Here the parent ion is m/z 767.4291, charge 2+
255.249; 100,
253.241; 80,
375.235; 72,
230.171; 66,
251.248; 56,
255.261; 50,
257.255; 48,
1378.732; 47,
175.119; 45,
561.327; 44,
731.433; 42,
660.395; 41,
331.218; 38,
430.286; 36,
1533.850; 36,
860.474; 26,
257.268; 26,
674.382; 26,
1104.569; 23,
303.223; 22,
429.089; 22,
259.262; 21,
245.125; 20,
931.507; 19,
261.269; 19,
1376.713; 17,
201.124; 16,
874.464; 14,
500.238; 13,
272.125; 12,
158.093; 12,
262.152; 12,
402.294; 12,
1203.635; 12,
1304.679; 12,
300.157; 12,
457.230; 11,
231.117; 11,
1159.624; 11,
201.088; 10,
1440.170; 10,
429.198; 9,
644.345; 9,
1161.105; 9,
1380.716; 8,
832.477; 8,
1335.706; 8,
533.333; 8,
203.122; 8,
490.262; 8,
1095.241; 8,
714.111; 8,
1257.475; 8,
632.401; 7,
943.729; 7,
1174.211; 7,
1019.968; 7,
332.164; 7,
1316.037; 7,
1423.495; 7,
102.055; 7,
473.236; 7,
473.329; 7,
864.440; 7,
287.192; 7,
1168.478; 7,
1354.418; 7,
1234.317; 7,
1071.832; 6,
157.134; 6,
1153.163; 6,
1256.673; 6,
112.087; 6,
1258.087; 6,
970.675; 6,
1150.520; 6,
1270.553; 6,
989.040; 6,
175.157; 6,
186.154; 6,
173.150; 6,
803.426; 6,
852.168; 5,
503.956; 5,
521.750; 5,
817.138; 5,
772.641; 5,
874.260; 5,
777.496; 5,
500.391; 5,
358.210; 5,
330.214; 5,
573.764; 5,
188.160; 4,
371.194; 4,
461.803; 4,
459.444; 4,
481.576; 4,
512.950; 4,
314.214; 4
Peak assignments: y1 +R at 175.119 | y2 +S at 262.152 | y3 +I at 375.235 | y4 +D at 490.262 | y6 +AL at 674.382 | y7 +E at 803.426 | y8 +A at 874.464 | y10 +MV at 1104.569 | y11 +V at 1203.635 | b1 +(tmt)-T at 331.218 | b2 +V at 430.286 | b3 +M at 561.327 | b4 +V at 660.395 | b5 +A at 731.433 | b6 +E at 860.474 | b7 +A at 931.507 | b9 +LD at 1159.624 | y1-NH3 at 158.093 | y2-NH3 at 245.125 | y3-NH3 at 358.210 | y4-NH3 at 473.236 | a1 at 303.223 | a2 at 402.294 | a3 at 533.333 | a4 at 632.401 | a6 at 832.477 | p at 1533.850 | AEA internal at 272.125 | VAE internal at 300.157 | VAEA internal at 371.194 | EALD internal at 429.198 | Imm-E at 102.055 | Imm-R-NH3 at 112.087 | tag ion at 230.171
Possible sequences: {"(tmt)-TVMVAEALDISR": "99%"}
PTMs: a TMT 6/10/11-plex tag on the N-terminus
Calculated monoisotopic mass: 1532.8435 Da
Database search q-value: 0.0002
Organism: Cyprinodon variegatus
Observed mass: 1532.844 Da
Order not shown by the fragments: none

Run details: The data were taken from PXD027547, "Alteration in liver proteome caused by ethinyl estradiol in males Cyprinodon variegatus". Sample: Cyprinodon variegatus. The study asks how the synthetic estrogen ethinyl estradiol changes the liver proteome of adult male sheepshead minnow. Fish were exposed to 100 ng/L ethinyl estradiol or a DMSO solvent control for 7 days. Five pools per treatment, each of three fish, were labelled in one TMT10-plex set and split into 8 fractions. The protease here was trypsin. Instrument | LTQ Orbitrap Elite.